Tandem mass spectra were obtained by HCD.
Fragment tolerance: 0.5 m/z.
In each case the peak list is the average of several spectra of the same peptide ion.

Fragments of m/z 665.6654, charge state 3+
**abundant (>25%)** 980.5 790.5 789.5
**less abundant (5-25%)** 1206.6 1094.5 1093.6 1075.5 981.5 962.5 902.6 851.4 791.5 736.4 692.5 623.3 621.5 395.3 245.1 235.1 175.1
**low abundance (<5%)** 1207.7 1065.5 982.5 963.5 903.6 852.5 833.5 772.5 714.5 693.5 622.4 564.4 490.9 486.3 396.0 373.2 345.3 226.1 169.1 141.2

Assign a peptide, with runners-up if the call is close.
HPSDADLDELLPAGFLER
Chance of being right: 99%
Other contenders: none

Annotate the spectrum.
175.1 [y1+], 235.1 [b2+], 395.3 [y7++], 490.9 [b9++], 564.4 [y4+], 621.5 [y5+], 622.4 [y5+ isotope], 623.3 [b6+], 692.5 [y6+], 693.5 [y6+ isotope], 736.4 [b7+], 772.5 [y7-NH3+], 789.5 [y7+], 790.5 [y7+ isotope], 851.4 [b8+], 852.5 [b8+ isotope], 902.6 [y8+], 903.6 [y8+ isotope], 962.5 [b9-H2O+], 963.5 [b9-H2O+ isotope], 980.5 [b9+], 981.5 [b9+ isotope], 1075.5 [b10-H2O+], 1093.6 [b10+], 1094.5 [b10+ isotope], 1206.6 [b11+], 1207.7 [b11+ isotope]

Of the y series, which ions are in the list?
y1, y4, y5, y6, y7 and y8.